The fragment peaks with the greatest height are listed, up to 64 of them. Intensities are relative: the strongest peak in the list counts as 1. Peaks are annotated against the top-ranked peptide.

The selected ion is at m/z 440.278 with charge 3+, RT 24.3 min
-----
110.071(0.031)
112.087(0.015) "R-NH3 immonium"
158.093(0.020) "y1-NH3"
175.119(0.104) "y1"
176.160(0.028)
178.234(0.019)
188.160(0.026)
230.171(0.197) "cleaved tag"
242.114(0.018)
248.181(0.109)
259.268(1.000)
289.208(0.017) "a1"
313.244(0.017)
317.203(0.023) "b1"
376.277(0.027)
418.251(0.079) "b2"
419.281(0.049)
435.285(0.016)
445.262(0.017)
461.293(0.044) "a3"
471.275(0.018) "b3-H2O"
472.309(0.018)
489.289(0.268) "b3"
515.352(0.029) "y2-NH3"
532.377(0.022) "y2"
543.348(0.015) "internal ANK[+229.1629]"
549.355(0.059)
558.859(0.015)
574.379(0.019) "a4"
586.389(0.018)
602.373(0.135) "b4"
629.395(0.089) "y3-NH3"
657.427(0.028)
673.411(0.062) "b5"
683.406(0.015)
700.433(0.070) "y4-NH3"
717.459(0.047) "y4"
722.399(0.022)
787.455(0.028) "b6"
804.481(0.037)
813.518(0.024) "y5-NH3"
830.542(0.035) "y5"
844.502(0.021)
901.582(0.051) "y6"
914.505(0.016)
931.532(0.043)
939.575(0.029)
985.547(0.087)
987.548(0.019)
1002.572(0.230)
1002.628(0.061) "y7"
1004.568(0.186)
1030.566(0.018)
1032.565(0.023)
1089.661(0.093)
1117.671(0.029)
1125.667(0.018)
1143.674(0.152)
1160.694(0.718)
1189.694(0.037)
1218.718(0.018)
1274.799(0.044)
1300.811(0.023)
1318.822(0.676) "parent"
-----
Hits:
1) [+229.1629]-STALANK[+229.1629]R: 0.99
Theoretical neutral mass: 1317.8134 Da | Matched intensity: 39% | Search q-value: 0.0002 | Protein's organism: Bacillus subtilis

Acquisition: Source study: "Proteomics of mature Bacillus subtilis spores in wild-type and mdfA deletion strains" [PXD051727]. Sample organism: Bacillus subtilis PY79. Conditions of this sample: strain: PY79; material: mature spores; extract: high pH reversed-phase peptide fraction; fraction: 7. The digestion used trypsin. MS/MS acquired on Orbitrap Fusion.